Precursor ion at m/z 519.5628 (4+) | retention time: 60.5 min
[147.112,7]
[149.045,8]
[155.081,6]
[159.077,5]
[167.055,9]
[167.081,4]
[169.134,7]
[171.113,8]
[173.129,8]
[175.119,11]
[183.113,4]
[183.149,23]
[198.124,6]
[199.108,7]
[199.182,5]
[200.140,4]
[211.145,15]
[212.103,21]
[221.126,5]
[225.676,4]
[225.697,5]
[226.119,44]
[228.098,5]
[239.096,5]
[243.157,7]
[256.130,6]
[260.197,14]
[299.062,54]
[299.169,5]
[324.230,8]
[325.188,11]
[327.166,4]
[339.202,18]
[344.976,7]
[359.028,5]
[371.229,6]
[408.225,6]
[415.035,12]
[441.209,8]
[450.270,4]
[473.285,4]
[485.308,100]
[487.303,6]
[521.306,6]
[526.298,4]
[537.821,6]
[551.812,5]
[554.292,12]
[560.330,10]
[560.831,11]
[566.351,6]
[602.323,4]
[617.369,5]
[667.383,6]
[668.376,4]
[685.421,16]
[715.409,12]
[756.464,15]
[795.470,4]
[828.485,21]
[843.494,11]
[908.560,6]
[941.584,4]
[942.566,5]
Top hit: TPGANIIKLPNISASIPQLK
Certainty: confident, 99%
Modified residues: none
Molecular formula: C94H163N25O27
Calculated monoisotopic mass: 2074.2150 Da
Precursor error: +3.4 ppm
Bond coverage: 15 of 19
Precursor neutral mass: 2074.222 Da
Peak labels: 147.112 -> y1; 171.113 -> a2; 199.108 -> b2; 226.119 -> int. PGA; 243.157 -> y4^2; 256.130 -> b3; 260.197 -> y2; 299.169 -> a4; 325.188 -> int. LPN; 327.166 -> b4; 339.202 -> int. IPQ; 371.229 -> y3-NH3; 441.209 -> b5; 485.308 -> y4; 526.298 -> a6; 551.812 -> b11-NH3^2; 554.292 -> b6; 560.330 -> b11^2; 560.831 -> b11^2+i; 667.383 -> b7; 685.421 -> y6; 756.464 -> y7; 795.470 -> b8; 843.494 -> y8; 908.560 -> b9

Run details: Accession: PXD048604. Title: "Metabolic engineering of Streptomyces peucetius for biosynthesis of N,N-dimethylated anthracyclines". The sample derives from Streptomyces peucetius subsp. caesius. The proteins had been digested by trypsin. Run on Q Exactive HF, fragmented with HCD.